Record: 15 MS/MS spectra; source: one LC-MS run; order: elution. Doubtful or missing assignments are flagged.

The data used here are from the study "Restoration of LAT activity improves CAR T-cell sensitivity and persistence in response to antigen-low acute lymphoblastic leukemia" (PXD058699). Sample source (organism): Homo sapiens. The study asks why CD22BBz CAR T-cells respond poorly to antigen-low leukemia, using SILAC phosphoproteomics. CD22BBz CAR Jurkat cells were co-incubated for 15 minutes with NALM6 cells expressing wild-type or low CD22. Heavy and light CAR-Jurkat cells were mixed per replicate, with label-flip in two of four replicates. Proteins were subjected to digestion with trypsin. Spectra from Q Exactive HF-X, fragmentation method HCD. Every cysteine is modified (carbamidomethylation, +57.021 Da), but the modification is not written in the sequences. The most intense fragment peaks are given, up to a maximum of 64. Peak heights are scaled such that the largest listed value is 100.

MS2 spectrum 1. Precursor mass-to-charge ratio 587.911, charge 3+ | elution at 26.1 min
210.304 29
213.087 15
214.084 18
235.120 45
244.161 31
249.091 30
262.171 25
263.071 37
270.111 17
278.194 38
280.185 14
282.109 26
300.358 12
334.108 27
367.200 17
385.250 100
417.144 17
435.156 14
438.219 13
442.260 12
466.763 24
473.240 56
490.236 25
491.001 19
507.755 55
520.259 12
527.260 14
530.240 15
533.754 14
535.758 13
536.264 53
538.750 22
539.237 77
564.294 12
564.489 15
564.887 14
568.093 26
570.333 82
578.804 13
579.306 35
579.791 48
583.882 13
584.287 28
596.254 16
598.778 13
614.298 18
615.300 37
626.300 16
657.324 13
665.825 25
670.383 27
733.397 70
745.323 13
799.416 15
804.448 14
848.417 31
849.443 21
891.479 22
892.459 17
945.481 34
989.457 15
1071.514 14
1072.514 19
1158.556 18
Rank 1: ADM[+15.9949]TASGS[+79.9663]PDYGQPHK[+4.0251] (prob. 99%)
Elemental formula: C69H101[2H]4N20O30PS
Measured neutral mass: 1760.711 Da
Residues the ladder does not order: A1-M3, A5-S8, G12-Q13, P14-K16
Peak annotations:
y3 385.25
y5 570.33
y6 733.40
y6(2+) 367.20
y7 848.42
y8 945.48
y8(2+) 473.24
b3 334.11
b4 435.16
y9-H3PO4(2+) 507.76
y10-H3PO4 1071.51
y10-H3PO4(2+) 536.26
y11-H3PO4 1158.56
y12-H3PO4(2+) 615.30
y13-H3PO4(2+) 665.83
b3-CH4SO 270.11
b4-H2O 417.14
y10-H3PO4 iso1 1072.51

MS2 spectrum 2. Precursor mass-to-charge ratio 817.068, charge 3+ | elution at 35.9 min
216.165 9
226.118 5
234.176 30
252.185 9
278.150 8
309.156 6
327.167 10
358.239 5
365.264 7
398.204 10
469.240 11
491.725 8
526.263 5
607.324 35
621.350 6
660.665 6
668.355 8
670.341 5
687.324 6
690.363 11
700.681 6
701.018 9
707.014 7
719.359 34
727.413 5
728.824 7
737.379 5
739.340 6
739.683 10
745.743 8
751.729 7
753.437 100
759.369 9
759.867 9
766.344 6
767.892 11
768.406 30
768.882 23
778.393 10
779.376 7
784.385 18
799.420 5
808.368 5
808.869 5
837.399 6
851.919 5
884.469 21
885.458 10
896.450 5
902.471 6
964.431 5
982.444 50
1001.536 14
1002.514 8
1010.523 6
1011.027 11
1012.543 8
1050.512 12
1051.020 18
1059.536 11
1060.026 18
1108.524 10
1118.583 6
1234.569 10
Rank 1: TK[+4.0251]PTQAAGPSS[+79.9663]PQK[+4.0251]PPT[+79.9663]PEETK[+4.0251] (prob. 75%); else TK[+4.0251]PTQAAGPS[+79.9663]SPQK[+4.0251]PPT[+79.9663]PEETK[+4.0251] (prob. 15%)
Positional isomers that this scan does not fully resolve.
Measured neutral mass: 2448.182 Da
Peak annotations under the best match:
y2 252.19
y5 607.32
y8 982.44
y8(2+) 491.73
y11(2+) 670.34
y20(3+) 739.34
b2 234.18
y6-H3PO4 690.36
y8-H3PO4 884.47
y8-H2O 964.43
y11-H3PO4(2+) 621.35
y17-H3PO4(2+) 896.45
b2-H2O 216.17
b11-H3PO4 1012.54
b20-H3PO4(2+) 1050.51
int AGP 226.12
int PTQ-H2O 309.16
int PTQ 327.17
int PQK[+4.0251] 358.24
int PTQA 398.20
int PTQAA 469.24
int PTQAAG 526.26
b20-H3PO4(2+) iso1 1051.02

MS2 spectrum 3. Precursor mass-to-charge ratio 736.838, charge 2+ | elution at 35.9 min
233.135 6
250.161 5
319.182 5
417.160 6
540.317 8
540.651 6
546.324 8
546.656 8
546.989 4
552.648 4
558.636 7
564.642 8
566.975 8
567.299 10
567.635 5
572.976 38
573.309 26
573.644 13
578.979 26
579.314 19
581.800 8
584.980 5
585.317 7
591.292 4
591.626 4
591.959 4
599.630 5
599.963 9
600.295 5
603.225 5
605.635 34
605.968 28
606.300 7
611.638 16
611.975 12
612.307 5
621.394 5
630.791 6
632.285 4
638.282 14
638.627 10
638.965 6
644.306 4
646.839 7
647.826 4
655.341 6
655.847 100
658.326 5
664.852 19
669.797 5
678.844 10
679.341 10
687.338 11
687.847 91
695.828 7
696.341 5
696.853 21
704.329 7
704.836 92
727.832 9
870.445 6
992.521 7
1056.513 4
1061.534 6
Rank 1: SR[+6.0201]S[+79.9663]GEGEVSGLM[+15.9949]R[+6.0201] (prob. 35%)
Measured neutral mass: 1471.661 Da
Peak annotations:
y5 585.32
y8 870.45
y10 1056.51
b2 250.16
b3 417.16
b5 603.23
y5-H2O 567.30
b2-NH3 233.14
b3-H3PO4 319.18
prec-H3PO4(2+) 687.85
prec-CH4SO(2+) 704.84
prec-H2O(2+) 727.83

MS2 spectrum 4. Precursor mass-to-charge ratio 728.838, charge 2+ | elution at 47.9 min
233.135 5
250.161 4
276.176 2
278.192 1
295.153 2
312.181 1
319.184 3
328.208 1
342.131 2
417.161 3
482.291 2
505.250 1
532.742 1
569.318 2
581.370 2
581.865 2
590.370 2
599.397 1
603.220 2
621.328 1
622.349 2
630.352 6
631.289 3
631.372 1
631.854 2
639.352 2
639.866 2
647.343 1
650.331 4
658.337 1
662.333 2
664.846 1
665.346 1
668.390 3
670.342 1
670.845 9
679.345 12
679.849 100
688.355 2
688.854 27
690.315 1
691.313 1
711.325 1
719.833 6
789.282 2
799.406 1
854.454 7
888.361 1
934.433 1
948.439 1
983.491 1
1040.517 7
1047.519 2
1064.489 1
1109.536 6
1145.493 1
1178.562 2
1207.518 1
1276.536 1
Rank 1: SR[+6.0201]S[+79.9663]GEGEVSGLMR[+6.0201] (prob. 99%)
Elemental formula: C41[13C]12H94N19O24PS
Measured neutral mass: 1455.661 Da
Residues the ladder does not order: S1-R2, G6-E7, G10-L11
Peak annotations:
y2 312.18
y4 482.29
y5 569.32
y6 668.39
y8 854.45
y9 983.49
y10 1040.52
y11 1207.52
b2 250.16
b3 417.16
b5 603.22
b7 789.28
b8 888.36
b11 1145.49
b12 1276.54
y2-NH3 295.15
y11-H3PO4 1109.54
b2-NH3 233.14
b3-H3PO4 319.18
b5-H3PO4 505.25
b7-H3PO4 691.31
b10-H3PO4 934.43
b11-H3PO4 1047.52
b12-H3PO4 1178.56
prec-H3PO4(2+) 679.85
prec-H2O(2+) 719.83

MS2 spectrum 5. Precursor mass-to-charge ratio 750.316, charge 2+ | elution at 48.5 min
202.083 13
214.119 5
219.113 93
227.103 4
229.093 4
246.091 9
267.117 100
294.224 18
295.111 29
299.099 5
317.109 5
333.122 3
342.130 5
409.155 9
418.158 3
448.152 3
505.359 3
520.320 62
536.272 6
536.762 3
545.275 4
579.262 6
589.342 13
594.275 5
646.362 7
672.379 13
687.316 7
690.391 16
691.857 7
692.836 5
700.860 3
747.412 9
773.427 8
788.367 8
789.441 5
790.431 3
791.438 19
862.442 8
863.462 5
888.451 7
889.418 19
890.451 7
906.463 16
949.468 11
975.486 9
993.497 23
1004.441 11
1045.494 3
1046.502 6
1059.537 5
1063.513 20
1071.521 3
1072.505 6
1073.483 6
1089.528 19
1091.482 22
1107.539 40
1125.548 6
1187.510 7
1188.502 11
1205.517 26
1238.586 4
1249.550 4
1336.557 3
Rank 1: YMNSDTTS[+79.9663]PELR[+6.0201] (prob. 99%)
Elemental formula: C52[13C]6H93N16O26PS
Measured neutral mass: 1498.617 Da
Residues the ladder does not order: P9-E10, L11-R12
Peak annotations:
y2 294.22
y4 520.32
y5 687.32
y6 788.37
y7 889.42
y8 1004.44
y9 1091.48
y10 1205.52
y11 1336.56
b2 295.11
b3 409.16
y5-H3PO4 589.34
y6-H3PO4 690.39
y7-H3PO4 791.44
y8-H3PO4 906.46
y9-H3PO4 993.50
y10-H3PO4 1107.54
y10-H2O 1187.51
y11-H3PO4 1238.59
a2 267.12
int NS 202.08
int PE 227.10
int MN 246.09
int NSD-H2O 299.10
int NSD 317.11
int MNS 333.12
int NSDT 418.16
int MNSD 448.15

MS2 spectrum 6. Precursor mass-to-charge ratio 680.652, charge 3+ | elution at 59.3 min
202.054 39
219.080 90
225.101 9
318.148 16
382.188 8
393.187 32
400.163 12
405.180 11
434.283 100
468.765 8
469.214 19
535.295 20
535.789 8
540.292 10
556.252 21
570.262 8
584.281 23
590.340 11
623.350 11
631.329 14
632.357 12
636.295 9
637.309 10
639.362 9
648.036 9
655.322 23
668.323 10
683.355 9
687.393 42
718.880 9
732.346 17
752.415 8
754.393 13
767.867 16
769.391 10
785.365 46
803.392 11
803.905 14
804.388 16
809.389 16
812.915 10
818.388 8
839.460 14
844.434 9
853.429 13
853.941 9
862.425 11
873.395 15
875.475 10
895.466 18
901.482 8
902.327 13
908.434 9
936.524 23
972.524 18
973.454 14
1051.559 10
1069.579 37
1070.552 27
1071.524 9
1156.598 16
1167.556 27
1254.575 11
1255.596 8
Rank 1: AM[+15.9949]VSPFHSPPSTPSS[+79.9663]PGVR[+6.0201] (prob. 85%); else AM[+15.9949]VSPFHSPPSTPS[+79.9663]SPGVR[+6.0201] (prob. 10%)
Positional isomers that this scan does not fully resolve.
Elemental formula: C79[13C]6H133N24O30PS
Measured neutral mass: 2038.934 Da
Residues the ladder does not order: A1-M2, P5-H7, S11-T12, P13-S15, P16-R19
Peak annotations under the best match:
y4 434.28
y7 785.37
y7(2+) 393.19
y9 973.45
y11 1167.56
y11(2+) 584.28
y12 1254.58
y15(2+) 818.39
b2 219.08
b3 318.15
b4 405.18
b8 873.40
b12 1255.60
y6-H3PO4 590.34
y7-H3PO4 687.39
y9-H3PO4 875.48
y10-H3PO4 972.52
y11-H3PO4 1069.58
y11-H3PO4(2+) 535.30
y12-H3PO4 1156.60
y15-H3PO4(2+) 769.39
y15-H2O(2+) 809.39
y16-H3PO4(2+) 812.92
int HS 225.10
int PFH 382.19

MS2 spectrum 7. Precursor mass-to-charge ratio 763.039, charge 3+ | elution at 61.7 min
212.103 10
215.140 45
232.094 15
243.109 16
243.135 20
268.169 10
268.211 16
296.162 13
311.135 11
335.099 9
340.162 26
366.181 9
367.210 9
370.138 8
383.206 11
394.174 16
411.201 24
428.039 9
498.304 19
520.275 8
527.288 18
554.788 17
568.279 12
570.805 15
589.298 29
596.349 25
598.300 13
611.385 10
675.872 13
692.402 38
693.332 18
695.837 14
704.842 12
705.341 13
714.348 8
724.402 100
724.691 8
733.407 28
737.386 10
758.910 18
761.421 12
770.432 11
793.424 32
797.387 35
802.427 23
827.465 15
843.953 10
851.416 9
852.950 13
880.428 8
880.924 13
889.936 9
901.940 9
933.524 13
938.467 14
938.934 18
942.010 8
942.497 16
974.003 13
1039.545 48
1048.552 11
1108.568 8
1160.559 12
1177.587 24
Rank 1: ELAGNTSS[+79.9663]PPLSPGR[+6.0201]PSPM[+15.9949]QR[+6.0201] (prob. 90%)
Elemental formula: C79[13C]12H152N29O35PS
Measured neutral mass: 2286.095 Da
Residues the ladder does not order: E1-L2, A3-N5, S7-S8, P10-L11, P13-R21
Peak annotations:
y9(2+) 527.29
y10(2+) 570.81
y12(2+) 675.87
y13(2+) 724.40
y15(2+) 851.42
y16(2+) 901.94
b2 243.14
y13-CH4SO(2+) 692.40
y14-H3PO4(2+) 758.91
y15-H3PO4(2+) 802.43
y16-H3PO4(2+) 852.95
y19-H3PO4(2+) 974.00
b3-H2O 296.16
b6-H2O 568.28
a2 215.14
int AGN 243.11

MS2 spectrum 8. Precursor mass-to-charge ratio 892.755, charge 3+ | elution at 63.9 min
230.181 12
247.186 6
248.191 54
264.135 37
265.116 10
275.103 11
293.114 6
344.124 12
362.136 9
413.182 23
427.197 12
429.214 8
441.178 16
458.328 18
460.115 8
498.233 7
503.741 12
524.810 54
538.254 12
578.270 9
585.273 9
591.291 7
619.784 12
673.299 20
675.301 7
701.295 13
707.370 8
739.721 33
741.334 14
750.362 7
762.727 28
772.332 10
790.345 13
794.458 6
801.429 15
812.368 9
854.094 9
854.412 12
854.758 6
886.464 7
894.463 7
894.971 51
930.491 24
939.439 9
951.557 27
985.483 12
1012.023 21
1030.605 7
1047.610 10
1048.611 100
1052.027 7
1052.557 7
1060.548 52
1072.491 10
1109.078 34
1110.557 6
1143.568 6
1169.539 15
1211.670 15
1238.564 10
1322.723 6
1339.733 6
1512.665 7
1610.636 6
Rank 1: EYS[+79.9663]PPYAPSHQQYPPSHATPLPK[+4.0251] (prob. 99%)
Elemental formula: C120H167[2H]4N30O38P
Measured neutral mass: 2675.243 Da
Residues the ladder does not order: E1-Y2, P8-Q11, P15-T19, P20-L21, P22-K23
Peak annotations:
y2 248.19
y4 458.33
y9 951.56
y10 1048.61
y10(2+) 524.81
y11 1211.67
y12 1339.73
y16(2+) 894.97
y17(2+) 930.49
y18(2+) 1012.02
y19(2+) 1060.55
y20(2+) 1109.08
y20(3+) 739.72
b2 293.11
b3 460.12
y2-H2O 230.18
y10-H2O 1030.61
y16-NH3(2+) 886.46
y19-NH3(2+) 1052.03
b2-H2O 275.10
b3-H3PO4 362.14
b7-H3PO4 790.35
b13-H2O 1610.64
a2 265.12
int PPYA 429.21
int PSHQQ 578.27
int PPSHAT 591.29
int PSHQQY 741.33

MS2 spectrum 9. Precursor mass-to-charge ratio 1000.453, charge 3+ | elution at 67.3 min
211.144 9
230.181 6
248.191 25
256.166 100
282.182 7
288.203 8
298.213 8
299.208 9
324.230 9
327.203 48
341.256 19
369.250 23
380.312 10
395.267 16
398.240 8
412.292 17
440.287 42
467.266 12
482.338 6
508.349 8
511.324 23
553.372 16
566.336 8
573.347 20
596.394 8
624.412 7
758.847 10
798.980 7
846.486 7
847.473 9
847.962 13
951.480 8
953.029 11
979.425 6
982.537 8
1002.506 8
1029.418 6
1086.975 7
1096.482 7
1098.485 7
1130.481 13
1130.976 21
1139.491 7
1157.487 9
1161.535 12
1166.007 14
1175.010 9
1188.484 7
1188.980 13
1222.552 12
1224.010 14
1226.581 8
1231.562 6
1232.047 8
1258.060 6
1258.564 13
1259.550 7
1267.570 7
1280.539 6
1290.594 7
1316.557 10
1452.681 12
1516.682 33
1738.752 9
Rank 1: LAALALASSENSSST[+79.9663]PEECEEM[+15.9949]SEK[+4.0251]PK[+4.0251] (prob. 25%); else LAALALASSENSS[+79.9663]STPEECEEM[+15.9949]SEK[+4.0251]PK[+4.0251] (prob. 15%); else LAALALASSENS[+79.9663]SSTPEECEEM[+15.9949]SEK[+4.0251]PK[+4.0251] (prob. 10%); else LAALALASSENSSS[+79.9663]TPEECEEM[+15.9949]SEK[+4.0251]PK[+4.0251] (prob. 10%)
Positional isomers that this scan does not fully resolve.
Measured neutral mass: 2998.337 Da
Peak annotations under the best match:
y2 248.19
y3 380.31
y5 596.39
y9 1161.54
y10 1290.59
y12 1516.68
y12(2+) 758.85
y20(2+) 1188.48
y21(2+) 1224.01
y22(2+) 1280.54
b3 256.17
b4 369.25
b5 440.29
b6 553.37
b7 624.41
y2-H2O 230.18
y10-CH4SO 1226.58
y12-CH4SO 1452.68
y20-H3PO4(2+) 1139.49
y21-H3PO4(2+) 1175.01
y22-H3PO4(2+) 1231.56
a4 341.26
a5 412.29
int LAL 298.21
int AALA 327.20
y20(2+) iso1 1188.98

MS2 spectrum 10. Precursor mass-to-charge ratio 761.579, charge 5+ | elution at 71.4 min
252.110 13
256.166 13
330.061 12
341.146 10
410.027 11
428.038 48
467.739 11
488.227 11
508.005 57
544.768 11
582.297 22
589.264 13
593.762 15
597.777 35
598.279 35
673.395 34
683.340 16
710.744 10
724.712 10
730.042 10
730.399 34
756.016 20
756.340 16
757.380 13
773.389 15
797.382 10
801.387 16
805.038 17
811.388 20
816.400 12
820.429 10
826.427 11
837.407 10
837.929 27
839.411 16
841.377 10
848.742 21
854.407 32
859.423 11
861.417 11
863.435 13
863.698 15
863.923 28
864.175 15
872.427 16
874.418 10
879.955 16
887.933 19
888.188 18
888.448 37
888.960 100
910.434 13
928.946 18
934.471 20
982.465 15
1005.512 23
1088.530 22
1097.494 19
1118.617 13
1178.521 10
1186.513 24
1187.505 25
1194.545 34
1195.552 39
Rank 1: AAIPPPVYEEQDR[+6.0201]PR[+6.0201]S[+79.9663]PTGPSNSFLANM[+15.9949]GGTVAHK[+4.0251] (prob. 25%); else AAIPPPVY[+79.9663]EEQDR[+6.0201]PR[+6.0201]SPTGPSNSFLANM[+15.9949]GGTVAHK[+4.0251] (prob. 10%); else AAIPPPVYEEQDR[+6.0201]PR[+6.0201]SPTGPS[+79.9663]NSFLANM[+15.9949]GGTVAHK[+4.0251] (prob. 5%); else AAIPPPVYEEQDR[+6.0201]PR[+6.0201]SPTGPSNS[+79.9663]FLANM[+15.9949]GGTVAHK[+4.0251] (prob. 5%)
Positional isomers that this scan does not fully resolve.
Measured neutral mass: 3802.859 Da
Peak annotations under the best match:
y7 673.40
y8 820.43
y9 934.47
y9(2+) 467.74
y10 1005.51
b3 256.17

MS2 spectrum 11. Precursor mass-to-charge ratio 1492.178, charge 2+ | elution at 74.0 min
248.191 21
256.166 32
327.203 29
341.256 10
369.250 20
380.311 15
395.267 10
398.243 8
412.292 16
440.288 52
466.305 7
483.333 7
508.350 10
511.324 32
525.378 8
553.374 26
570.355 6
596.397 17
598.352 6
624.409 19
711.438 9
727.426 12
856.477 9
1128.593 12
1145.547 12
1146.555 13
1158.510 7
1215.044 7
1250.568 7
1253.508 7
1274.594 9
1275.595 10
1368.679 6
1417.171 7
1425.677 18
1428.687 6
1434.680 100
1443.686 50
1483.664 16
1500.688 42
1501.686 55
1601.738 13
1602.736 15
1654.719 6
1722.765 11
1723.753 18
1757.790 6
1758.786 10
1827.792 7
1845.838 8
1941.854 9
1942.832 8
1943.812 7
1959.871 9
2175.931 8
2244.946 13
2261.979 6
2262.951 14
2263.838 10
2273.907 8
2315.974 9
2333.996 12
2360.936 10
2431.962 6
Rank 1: LAALALASSENSSS[+79.9663]TPEECEEMSEK[+4.0251]PK[+4.0251] (prob. 45%); else LAALALASSENSS[+79.9663]STPEECEEMSEK[+4.0251]PK[+4.0251] (prob. 30%); else LAALALASSENSSST[+79.9663]PEECEEMSEK[+4.0251]PK[+4.0251] (prob. 10%); else LAALALASSENS[+79.9663]SSTPEECEEMSEK[+4.0251]PK[+4.0251] (prob. 5%)
Positional isomers that this scan does not fully resolve.
Measured neutral mass: 2982.341 Da
Peak annotations under the best match:
y2 248.19
y3 380.31
y5 596.40
y6 727.43
y7 856.48
y9 1145.55
y10 1274.59
y12 1500.69
y13 1601.74
b3 256.17
b4 369.25
b5 440.29
b6 553.37
b7 624.41
b8 711.44
b12 1128.59
b15 1483.66
y15-H3PO4 1757.79
y20-H3PO4 2261.98
a4 341.26
a5 412.29
a6 525.38
int AALA 327.20
y9 iso1 1146.56
y10 iso1 1275.60
y12 iso1 1501.69
y13 iso1 1602.74
y15-H3PO4 iso1 1758.79

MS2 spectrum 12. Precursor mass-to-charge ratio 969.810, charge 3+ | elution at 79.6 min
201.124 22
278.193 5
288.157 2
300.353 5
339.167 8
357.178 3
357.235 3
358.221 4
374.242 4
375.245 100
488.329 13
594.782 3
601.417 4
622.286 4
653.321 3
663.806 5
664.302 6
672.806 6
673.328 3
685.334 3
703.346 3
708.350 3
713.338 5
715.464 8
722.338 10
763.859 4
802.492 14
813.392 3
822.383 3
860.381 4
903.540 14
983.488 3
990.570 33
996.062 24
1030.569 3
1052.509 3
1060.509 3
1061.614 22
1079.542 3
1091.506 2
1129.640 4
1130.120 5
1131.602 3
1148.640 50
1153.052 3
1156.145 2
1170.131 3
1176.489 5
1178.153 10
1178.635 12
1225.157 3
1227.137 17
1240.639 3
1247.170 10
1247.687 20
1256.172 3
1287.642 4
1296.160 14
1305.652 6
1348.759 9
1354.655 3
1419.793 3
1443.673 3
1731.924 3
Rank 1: TVSS[+79.9663]PPTS[+79.9663]PR[+6.0201]PGSAATVSASTSNIIPPR[+6.0201] (prob. 98%)
Elemental formula: C104[13C]12H197N35O47P2
Measured neutral mass: 2906.408 Da
Residues the ladder does not order: T1-V2, P5-S8, P9-R10, P11-A14, T16-V17, P27-R28
Peak annotations:
y2 278.19
y3 375.25
y4 488.33
y5 601.42
y6 715.46
y7 802.49
y8 903.54
y9 990.57
y10 1061.61
y11 1148.64
y13 1348.76
y14 1419.79
y18 1731.92
y20(2+) 996.06
y24(2+) 1227.14
b2 201.12
b3 288.16
b10 1176.49
y3-H2O 357.24
y3-NH3 358.22
y11-NH3 1131.60
y21-H3PO4(2+) 1030.57
y24-H3PO4(2+) 1178.15
b4-H3PO4 357.18
int PPTS[+79.9663]PR[+6.0201] 722.34

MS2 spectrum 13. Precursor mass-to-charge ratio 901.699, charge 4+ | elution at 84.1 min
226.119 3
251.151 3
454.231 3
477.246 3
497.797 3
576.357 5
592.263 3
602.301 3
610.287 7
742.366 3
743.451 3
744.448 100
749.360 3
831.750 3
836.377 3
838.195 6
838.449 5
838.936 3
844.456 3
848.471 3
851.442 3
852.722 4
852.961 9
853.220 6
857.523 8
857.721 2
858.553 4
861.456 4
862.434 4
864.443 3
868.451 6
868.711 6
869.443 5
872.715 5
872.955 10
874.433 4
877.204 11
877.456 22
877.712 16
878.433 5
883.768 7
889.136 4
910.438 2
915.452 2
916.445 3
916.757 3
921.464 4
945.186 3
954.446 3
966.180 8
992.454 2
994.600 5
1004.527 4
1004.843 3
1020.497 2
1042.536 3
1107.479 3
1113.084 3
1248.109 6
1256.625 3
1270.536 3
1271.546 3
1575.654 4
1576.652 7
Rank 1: SS[+79.9663]PQLDPLR[+6.0201]K[+4.0251]S[+79.9663]PTM[+15.9949]EQAVQTASAHLPAPAAVGR[+6.0201] (prob. 45%); else S[+79.9663]SPQLDPLR[+6.0201]K[+4.0251]S[+79.9663]PTM[+15.9949]EQAVQTASAHLPAPAAVGR[+6.0201] (prob. 30%)
Positional isomers that this scan does not fully resolve.
Measured neutral mass: 3602.767 Da
Peak annotations under the best match:
y6 576.36
y8 744.45
y9 857.52
y10 994.60
y10(2+) 497.80
y22(2+) 1113.08
y27(3+) 966.18
y28(3+) 1004.53
y31(4+) 838.20
b6-H3PO4 610.29
b15-H3PO4(2+) 878.43
b23-H3PO4(2+) 1256.63
prec-H3PO4(4+) 877.20
int PQ 226.12
int HL 251.15
int PQLD 454.23
y31(4+) iso1 838.45
prec-H3PO4(4+) iso1 877.46
prec-H3PO4(4+) iso2 877.71

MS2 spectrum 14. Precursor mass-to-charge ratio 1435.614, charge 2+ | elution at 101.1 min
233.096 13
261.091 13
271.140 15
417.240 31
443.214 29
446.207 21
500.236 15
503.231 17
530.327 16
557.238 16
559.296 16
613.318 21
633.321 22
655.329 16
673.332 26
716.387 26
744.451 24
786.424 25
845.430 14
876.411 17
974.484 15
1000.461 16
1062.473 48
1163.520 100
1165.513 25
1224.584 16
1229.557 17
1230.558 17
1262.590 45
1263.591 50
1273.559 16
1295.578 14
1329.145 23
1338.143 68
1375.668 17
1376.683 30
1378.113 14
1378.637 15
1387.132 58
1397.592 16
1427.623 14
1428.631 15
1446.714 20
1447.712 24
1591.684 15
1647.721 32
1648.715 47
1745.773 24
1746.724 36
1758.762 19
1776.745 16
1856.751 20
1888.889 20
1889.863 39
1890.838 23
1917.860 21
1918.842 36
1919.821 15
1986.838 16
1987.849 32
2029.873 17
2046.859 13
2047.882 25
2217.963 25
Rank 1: VQSGMGLILQGYES[+79.9663]GS[+79.9663]EEEGEIHEK[+4.0251] (prob. 75%); else VQSGMGLILQGY[+79.9663]ESGS[+79.9663]EEEGEIHEK[+4.0251] (prob. 10%)
Positional isomers that this scan does not fully resolve.
Measured neutral mass: 2869.213 Da
Peak annotations under the best match:
y3 417.24
y4 530.33
y6 716.39
y7 845.43
y8 974.48
b5 503.23
b7 673.33
b8 786.42
b13 1376.68
y11-H3PO4 1229.56
y17-H3PO4 1986.84
b7-H2O 655.33
y11-H3PO4 iso1 1230.56
y17-H3PO4 iso1 1987.85

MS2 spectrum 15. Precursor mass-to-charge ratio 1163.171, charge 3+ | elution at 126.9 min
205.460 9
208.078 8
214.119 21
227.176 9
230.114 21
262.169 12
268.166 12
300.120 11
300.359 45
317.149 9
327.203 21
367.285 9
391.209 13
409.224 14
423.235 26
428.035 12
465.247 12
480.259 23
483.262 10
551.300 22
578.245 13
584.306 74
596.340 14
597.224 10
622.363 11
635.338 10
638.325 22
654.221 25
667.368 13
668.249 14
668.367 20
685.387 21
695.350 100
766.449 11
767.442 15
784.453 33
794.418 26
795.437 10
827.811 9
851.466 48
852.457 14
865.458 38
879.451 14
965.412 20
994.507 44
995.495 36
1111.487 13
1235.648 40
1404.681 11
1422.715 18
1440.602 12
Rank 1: NVLSSLAVYAEDS[+79.9663]EPES[+79.9663]DGEAGIEAVGSAAEEK[+4.0251] (prob. 70%); else NVLSSLAVY[+79.9663]AEDSEPES[+79.9663]DGEAGIEAVGSAAEEK[+4.0251] (prob. 15%)
Positional isomers that this scan does not fully resolve.
Measured neutral mass: 3486.491 Da
Peak annotations under the best match:
y3 409.22
y4 480.26
y5 551.30
y6 638.33
y7 695.35
y8 794.42
y9 865.46
y10 994.51
y13 1235.65
y19(2+) 965.41
b2 214.12
b3 327.20
b7 685.39
b8 784.45
y2-H2O 262.17
y3-H2O 391.21
y15-NH3 1404.68
b5-H2O 483.26
b6-H2O 596.34
b7-H2O 667.37
b7-NH3 668.37
b8-H2O 766.45
b8-NH3 767.44
int SAA 230.11